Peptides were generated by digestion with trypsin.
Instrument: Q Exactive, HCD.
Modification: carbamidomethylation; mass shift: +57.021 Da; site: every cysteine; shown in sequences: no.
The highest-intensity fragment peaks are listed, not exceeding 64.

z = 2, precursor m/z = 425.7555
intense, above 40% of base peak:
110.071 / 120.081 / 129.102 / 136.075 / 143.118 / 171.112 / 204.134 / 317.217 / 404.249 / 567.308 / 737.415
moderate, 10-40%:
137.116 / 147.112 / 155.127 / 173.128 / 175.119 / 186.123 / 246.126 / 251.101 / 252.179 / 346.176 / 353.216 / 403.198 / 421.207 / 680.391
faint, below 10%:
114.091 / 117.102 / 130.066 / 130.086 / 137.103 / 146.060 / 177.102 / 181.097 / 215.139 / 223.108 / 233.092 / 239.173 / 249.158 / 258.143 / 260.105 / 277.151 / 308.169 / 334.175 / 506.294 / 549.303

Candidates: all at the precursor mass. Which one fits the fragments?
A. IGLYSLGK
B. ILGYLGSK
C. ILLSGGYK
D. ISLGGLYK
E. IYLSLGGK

The answer is A, IGLYSLGK. b and y ions matched in the spectrum: 8 for A, 4 for B, 2 for C, 2 for D and 4 for E.

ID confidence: 99%
Interpreted peaks: 129.102 y1-18 | 130.086 y1-17 | 136.075 immonium Y | 143.118 a2 | 147.112 y1 | 171.112 b2 | 186.123 y2-18 | 204.134 y2 | 223.108 int YS-28 | 233.092 int YS-18 | 249.158 int LY-28 | 251.101 int YS | 258.143 int SLG | 277.151 int LY | 317.217 y3 | 334.175 int GLY | 404.249 y4 | 421.207 int GLYS | 549.303 y5-18 | 567.308 y5 | 680.391 y6 | 737.415 y7